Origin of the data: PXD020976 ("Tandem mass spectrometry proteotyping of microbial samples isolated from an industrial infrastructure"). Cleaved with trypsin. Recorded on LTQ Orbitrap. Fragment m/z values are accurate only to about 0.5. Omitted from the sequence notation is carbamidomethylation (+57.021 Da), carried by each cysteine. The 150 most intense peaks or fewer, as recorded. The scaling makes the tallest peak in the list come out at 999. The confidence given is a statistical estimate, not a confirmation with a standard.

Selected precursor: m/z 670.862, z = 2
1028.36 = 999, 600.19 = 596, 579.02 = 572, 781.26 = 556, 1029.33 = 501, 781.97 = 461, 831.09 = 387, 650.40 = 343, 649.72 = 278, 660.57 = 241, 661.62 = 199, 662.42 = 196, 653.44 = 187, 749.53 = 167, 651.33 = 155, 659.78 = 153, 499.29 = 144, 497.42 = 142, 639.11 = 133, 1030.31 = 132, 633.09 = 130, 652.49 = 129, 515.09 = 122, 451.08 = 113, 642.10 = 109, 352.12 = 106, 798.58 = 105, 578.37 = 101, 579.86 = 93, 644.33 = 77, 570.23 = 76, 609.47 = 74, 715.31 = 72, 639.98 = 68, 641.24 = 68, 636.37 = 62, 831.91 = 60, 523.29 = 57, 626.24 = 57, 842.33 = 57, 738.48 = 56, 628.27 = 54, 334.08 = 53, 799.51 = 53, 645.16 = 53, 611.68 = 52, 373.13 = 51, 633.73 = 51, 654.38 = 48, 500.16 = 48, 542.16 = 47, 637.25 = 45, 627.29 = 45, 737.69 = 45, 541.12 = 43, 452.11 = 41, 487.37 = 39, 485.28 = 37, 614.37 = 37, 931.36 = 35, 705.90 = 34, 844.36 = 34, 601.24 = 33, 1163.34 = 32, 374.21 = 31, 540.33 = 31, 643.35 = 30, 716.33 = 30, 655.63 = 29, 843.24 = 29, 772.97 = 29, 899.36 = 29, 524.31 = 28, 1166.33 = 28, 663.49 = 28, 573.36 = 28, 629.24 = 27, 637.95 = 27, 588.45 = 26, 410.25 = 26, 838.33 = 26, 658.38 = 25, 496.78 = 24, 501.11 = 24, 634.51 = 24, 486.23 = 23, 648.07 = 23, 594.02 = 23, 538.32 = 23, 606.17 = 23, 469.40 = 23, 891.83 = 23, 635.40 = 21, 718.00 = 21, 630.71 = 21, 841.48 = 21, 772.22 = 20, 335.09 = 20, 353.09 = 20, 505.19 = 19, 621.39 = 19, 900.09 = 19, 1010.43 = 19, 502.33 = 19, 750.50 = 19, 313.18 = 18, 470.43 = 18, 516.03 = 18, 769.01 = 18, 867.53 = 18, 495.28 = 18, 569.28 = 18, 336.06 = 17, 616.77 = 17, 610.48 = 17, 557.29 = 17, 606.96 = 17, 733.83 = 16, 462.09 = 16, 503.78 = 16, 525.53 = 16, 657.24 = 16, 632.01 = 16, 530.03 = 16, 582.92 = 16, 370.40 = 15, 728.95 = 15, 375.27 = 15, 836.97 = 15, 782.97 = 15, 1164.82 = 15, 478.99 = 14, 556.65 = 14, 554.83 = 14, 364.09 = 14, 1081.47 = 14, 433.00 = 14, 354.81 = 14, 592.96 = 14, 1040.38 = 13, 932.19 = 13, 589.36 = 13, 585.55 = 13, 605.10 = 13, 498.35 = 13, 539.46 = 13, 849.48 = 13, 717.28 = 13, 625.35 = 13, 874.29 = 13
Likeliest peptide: LAKPSESEPVQR
Assignment confidence: 99%
Next best: none in contention
Modifications: none
Elemental formula: C57H97N17O20
Theoretical neutral mass: 1339.7096 Da
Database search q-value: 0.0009
Residues the ladder does not order: L1-A2, P9-R12
Fragment matches:
b4	410.25
a5	469.40
b5	497.42
b5 iso1	498.35
y4	499.29
y4 iso1	500.16
y9++	515.09
y10++	579.02
b6	626.24
y5	628.27
y5 iso1	629.24
y6	715.31
y6 iso1	716.33
b8	842.33
b8 iso1	843.24
y7	844.36
y8	931.36
y8 iso1	932.19
y9	1028.36
y9 iso1	1029.33